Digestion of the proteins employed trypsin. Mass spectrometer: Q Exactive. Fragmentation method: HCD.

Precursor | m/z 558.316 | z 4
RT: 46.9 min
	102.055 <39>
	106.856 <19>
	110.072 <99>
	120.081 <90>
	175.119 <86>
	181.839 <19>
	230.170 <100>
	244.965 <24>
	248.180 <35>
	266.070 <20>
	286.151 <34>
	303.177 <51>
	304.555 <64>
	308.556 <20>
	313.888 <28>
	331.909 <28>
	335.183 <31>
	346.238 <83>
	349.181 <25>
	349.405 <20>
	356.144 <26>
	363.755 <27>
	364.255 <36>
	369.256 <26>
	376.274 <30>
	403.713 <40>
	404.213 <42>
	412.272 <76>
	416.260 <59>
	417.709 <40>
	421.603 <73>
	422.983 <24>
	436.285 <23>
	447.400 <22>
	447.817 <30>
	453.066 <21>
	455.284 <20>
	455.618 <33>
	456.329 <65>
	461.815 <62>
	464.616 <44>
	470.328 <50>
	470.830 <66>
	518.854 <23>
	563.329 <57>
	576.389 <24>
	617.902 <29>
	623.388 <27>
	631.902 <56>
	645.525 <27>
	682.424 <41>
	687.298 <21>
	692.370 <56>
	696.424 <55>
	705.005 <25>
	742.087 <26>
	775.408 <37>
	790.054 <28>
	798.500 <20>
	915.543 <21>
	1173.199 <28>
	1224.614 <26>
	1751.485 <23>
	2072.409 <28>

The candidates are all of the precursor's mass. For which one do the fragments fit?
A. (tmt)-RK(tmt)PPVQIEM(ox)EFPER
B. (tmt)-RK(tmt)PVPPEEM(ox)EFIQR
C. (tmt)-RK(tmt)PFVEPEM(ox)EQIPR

B. How many b and y ions match? 3 for A, 13 for B and 1 for C.

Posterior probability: 99%
Assigned peaks: 102.055: imm(E), 120.081: imm(F), 175.119: y1, 230.170: whole tag, 286.151: y2-17, 303.177: y2, 313.888: b4^3, 346.238: b5^3, 356.144: int(PEE), 363.755: b2-17^2, 416.260: y3, 421.603: b7^3, 461.815: b4-17^2, 464.616: b8^3, 470.328: b4^2, 518.854: b5^2, 563.329: y4, 623.388: b7-17^2, 631.902: b7^2, 692.370: y5, 696.424: b8^2, 775.408: y6-64